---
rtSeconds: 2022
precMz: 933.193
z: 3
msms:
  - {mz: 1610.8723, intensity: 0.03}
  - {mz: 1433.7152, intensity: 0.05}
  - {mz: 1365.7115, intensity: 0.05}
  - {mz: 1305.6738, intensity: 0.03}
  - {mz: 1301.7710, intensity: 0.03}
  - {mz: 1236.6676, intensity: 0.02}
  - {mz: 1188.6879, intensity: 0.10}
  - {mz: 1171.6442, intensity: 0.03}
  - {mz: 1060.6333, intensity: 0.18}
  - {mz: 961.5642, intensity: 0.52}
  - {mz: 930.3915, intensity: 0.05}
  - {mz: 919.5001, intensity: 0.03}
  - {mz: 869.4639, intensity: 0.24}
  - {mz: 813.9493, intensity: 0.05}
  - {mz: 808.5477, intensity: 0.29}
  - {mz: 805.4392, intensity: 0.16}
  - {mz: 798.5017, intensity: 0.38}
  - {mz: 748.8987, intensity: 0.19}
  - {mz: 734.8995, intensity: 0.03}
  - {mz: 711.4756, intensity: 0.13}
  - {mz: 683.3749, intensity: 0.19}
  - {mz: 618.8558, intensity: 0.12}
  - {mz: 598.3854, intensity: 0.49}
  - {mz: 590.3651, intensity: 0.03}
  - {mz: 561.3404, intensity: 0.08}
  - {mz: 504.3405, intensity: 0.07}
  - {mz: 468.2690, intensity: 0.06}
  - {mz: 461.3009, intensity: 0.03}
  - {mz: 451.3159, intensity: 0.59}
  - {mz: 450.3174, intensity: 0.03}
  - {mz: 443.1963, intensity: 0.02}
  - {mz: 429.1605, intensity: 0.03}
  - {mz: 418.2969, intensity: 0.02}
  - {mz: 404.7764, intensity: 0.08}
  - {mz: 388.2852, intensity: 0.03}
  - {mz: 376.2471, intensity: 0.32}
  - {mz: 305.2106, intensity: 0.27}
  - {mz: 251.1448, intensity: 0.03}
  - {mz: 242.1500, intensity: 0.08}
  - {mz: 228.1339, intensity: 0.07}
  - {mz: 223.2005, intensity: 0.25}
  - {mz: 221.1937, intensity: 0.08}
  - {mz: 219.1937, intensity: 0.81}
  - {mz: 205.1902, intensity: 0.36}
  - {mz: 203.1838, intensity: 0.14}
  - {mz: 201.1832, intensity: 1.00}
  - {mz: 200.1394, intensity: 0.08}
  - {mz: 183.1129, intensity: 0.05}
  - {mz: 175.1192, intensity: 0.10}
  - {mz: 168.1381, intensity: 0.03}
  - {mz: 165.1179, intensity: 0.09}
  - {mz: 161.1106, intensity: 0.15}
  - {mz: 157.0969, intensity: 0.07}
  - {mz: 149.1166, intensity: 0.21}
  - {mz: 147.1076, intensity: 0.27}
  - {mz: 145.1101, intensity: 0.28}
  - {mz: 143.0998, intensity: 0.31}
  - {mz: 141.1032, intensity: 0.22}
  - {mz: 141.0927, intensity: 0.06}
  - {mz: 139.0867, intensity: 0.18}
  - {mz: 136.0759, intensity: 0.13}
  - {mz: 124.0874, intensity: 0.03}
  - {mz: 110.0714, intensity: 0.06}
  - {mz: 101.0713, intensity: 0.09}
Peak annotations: {"451.3159": "y1 +K[iTRAQ8plex]", "598.3854": "y2 +F", "711.4756": "y3 +L", "798.5017": "y4 +S", "961.5642": "y5 +Y", "1060.6333": "y6 +V", "1188.6879": "y7 +Q", "1301.7710": "y8 +L", "376.2471": "b1 +[iTRAQ8plex]-A", "808.5477": "b2 +K[iTRAQ8plex]", "404.7764": "b2++", "561.3404": "b5++ +PTD", "618.8558": "b6++ +D", "683.3749": "b7++ +E", "748.8987": "b8++ +M", "805.4392": "b9++ +L", "869.4639": "b10++ +Q", "200.1394": "int. QV-CO", "228.1339": "int. QV", "242.1500": "int. LQ", "429.1605": "int. PTDD", "101.0713": "imm. Q", "136.0759": "imm. Y", "305.2106": "whole tag"}
Suggested sequence: [iTRAQ8plex]-AK[iTRAQ8plex]PTDDEMLQVYSLFK[iTRAQ8plex], confident, 99%
PTMs: an iTRAQ 8-plex tag on the N-terminus, an iTRAQ 8-plex tag on K2 and an iTRAQ 8-plex tag on K16
Calculated monoisotopic mass: 2796.5500 Da
Intensity explained: 47%
Bond coverage: 13 of 15
Neutral mass: 2796.557 Da

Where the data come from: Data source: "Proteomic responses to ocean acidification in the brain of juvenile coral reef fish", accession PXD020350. The biological material was derived from Acanthochromis polyacanthus. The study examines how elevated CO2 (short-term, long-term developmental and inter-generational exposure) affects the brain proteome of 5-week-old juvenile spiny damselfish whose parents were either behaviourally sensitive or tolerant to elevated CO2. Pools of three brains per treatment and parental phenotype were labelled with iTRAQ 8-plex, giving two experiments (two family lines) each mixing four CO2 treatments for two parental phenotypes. Sample details: material: whole brain; time: juvenile, 5 weeks old; extract: protein, tryptic peptides, SCX fractionated; mixed channels: control and elevated CO2 (short-term, long-term, inter-generational) for sensitive and tolerant parental phenotypes. The proteins underwent trypsin digestion. Run on Q Exactive HF.